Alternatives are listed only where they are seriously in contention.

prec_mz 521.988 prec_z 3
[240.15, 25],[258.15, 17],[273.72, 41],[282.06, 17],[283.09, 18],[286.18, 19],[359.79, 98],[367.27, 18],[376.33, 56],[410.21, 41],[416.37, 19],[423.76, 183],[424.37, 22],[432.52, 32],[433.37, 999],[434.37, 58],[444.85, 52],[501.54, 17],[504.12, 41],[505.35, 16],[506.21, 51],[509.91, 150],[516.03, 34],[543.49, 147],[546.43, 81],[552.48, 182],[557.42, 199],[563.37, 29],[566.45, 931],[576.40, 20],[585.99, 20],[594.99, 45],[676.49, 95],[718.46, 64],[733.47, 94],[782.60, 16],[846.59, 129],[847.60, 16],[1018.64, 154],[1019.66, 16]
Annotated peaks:
376.33,y_1 +K(tmt)
433.37,y_2 +G
546.43,y_3 +I
273.72,y_3^2
718.46,y_5 +N(deam)G
359.79,y_5^2
444.85,y_7^2 +GL
563.37,b_3 +(tmt)-YGL
676.49,b_4 +I
733.47,b_5 +G
846.59,b_6 +L
423.76,b_6^2
1018.64,b_8 +N(deam)G
509.91,b_8^2
566.45,b_9^2 +I
594.99,b_10^2 +G
557.42,b_9-18^2
585.99,b_10-18^2
516.03,parent-18^3
434.37,y_2 M+1
847.60,b_6 M+1
1019.66,b_8 M+1
Candidate: (tmt)-YGLIGLN(deam)GIGK(tmt), 95%
Theoretical neutral mass: 1562.9438 Da
Explained intensity: 83%
Bonds covered: 7 of 10
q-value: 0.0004
Species: Homo sapiens

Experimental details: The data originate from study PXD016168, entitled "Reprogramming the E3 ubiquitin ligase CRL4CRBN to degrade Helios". Origin (species): Homo sapiens. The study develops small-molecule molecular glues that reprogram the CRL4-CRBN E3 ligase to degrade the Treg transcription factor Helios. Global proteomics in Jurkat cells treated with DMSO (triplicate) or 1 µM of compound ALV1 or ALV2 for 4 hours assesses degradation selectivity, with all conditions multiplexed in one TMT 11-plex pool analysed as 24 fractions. Sample details: run type: fraction series; strain: Jurkat; material: cells; health: T-cell acute lymphoblastic leukemia cell line; time: 4 hours; tmt channels: vehicle (DMSO) x3, ALV1 1 µM, ALV2 1 µM; fraction: 22. Digestion was done with trypsin. Instrument: Orbitrap Fusion Lumos; fragmentation: CID. Low-resolution MS/MS; allow 0.5 m/z on fragment masses.